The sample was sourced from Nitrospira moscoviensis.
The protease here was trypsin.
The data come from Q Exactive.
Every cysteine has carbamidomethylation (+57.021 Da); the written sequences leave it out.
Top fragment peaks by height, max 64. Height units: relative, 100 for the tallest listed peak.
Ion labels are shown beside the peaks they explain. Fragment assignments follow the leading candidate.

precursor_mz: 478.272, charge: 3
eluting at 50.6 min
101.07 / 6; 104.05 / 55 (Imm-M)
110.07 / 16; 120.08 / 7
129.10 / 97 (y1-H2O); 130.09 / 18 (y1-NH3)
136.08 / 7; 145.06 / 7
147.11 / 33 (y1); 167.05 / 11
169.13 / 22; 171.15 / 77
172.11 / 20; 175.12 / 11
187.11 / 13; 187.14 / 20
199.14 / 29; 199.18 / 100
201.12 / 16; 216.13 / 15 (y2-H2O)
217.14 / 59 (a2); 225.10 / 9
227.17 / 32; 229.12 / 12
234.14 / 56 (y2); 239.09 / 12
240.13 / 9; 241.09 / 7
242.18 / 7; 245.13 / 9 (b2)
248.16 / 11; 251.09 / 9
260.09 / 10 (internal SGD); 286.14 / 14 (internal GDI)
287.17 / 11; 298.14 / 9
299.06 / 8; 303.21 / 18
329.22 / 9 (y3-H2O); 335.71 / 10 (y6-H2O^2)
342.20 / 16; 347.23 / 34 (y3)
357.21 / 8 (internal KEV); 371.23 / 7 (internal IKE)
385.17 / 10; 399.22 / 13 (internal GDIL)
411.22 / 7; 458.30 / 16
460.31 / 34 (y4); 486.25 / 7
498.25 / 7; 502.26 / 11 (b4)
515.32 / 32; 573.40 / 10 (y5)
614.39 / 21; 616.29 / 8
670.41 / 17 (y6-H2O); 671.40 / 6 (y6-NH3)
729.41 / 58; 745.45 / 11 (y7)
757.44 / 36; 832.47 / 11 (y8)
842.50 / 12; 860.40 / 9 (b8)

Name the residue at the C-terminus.
K (lysine).

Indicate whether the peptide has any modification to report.
No modifications to list.

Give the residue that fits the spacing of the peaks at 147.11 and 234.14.
It works out to 87.03, which fits serine (S) (residue mass 87.03).

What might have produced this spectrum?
{"MIKEVSGDILLSK": 0.99}
Further peaks fit a co-eluting peptide: LLDVGPLTK [z=2] - b2 227.17 | y2 248.16 | b3 342.20 | y4 458.30 | y5 515.32 | y6 614.39 | y7 729.41 | y8 842.50